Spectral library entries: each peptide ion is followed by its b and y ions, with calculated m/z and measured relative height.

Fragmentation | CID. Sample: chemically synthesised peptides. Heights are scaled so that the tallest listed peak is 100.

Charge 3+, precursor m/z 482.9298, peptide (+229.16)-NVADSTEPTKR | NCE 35
175.12	17	y1
251.16	19	y4 2+
303.21	11	y2
315.68	6	y5 2+
344.21	9	b1
366.21	21	y6 2+
404.26	11	y3
409.72	68	y7 2+
443.28	30	b2
467.24	19	y8 2+
501.31	100	y4
502.75	23	y9 2+
514.32	21	b3
552.29	2	y10 2+
629.35	64	b4
630.36	36	y5
636.84	6	b10 2+
716.38	13	b5
731.40	9	y6
817.43	11	b6
818.44	6	y7
933.46	2	y8
946.47	11	b7

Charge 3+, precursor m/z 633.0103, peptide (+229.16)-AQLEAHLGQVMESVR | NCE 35
274.19	2	y2
301.21	3	b1
361.22	9	y3
429.27	6	b2
440.25	72	b6 2+
490.26	12	y4
496.79	40	b7 2+
509.77	2	y9 2+
525.30	28	b8 2+
542.35	8	b3
578.30	21	y10 2+
589.33	28	b9 2+
613.82	42	y11 2+
621.30	30	y5
638.86	11	b10 2+
671.39	62	b4
678.34	1	y12 2+
704.38	6	b11 2+
720.37	22	y6
734.88	2	y13 2+
742.43	82	b5
768.91	16	b12 2+
798.91	2	y14 2+
812.42	6	b13 2+
848.43	18	y7
861.96	8	b14 2+
879.49	13	b6
905.45	100	y8
992.57	1	b7
1018.53	39	y9
1155.59	2	y10

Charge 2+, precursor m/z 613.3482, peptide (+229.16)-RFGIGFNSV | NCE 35
205.12	8	y2
319.16	7	y3
352.23	7	b4 2+
380.74	8	b5 2+
386.27	17	b1
454.27	21	b6 2+
466.23	6	y4
511.29	88	b7 2+
523.25	10	y5
533.34	23	b2
554.81	100	b8 2+
590.36	48	b3
636.34	3	y6
693.36	3	y7
703.45	16	b4
760.47	9	b5
840.43	9	y8
907.54	18	b6
1021.58	20	b7
1108.61	3	b8

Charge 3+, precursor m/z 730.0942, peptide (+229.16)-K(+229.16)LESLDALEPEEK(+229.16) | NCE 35
294.22	1	b1 2+
350.76	1	b2 2+
366.21	22	y4 2+
376.28	16	y1
415.28	10	b3 2+
458.80	6	b4 2+
487.27	4	y6 2+
505.32	27	y2
515.34	8	b5 2+
572.85	100	b6 2+
587.43	2	b1
608.37	72	b7 2+
634.36	9	y3
664.91	81	b8 2+
700.51	1	b2
777.96	3	b10 2+
829.55	2	b3
842.48	11	b11 2+
860.46	20	y5
907.00	6	b12 2+
916.59	1	b4
973.54	6	y6
1029.67	2	b5
1044.58	14	y7
1144.70	2	b6
1159.60	2	y8
1215.73	3	b7
1328.82	4	b8
1457.86	11	b9

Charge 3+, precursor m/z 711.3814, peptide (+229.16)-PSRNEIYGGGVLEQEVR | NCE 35
274.19	29	y2
285.68	6	b3 2+
342.70	5	b4 2+
387.21	3	y6 2+
403.23	5	y3
407.22	29	b5 2+
414.26	3	b2
436.75	2	y7 2+
463.77	21	b6 2+
522.28	6	y10 2+
531.29	42	y4
545.30	26	b7 2+
570.36	3	b3
573.81	15	b8 2+
602.32	15	b9 2+
603.81	8	y11 2+
630.83	42	b10 2+
660.33	23	y5
680.36	64	b11 2+
684.40	38	b4
724.87	6	y13 2+
736.91	30	b12 2+
773.42	36	y6
781.89	3	y14 2+
801.43	74	b13 2+
813.44	9	b5
865.46	33	b14 2+
872.48	5	y7
903.46	2	y16 2+
926.53	8	b6
929.98	100	b15 2+
979.51	35	b16 2+
986.53	24	y9
1043.55	32	y10
1089.59	6	b7
1146.61	3	b8
1206.61	20	y11
1260.65	3	b10
1319.70	12	y12
1359.72	3	b11
1448.74	2	y13
1472.81	3	b12
1562.78	2	y14
1601.85	3	b13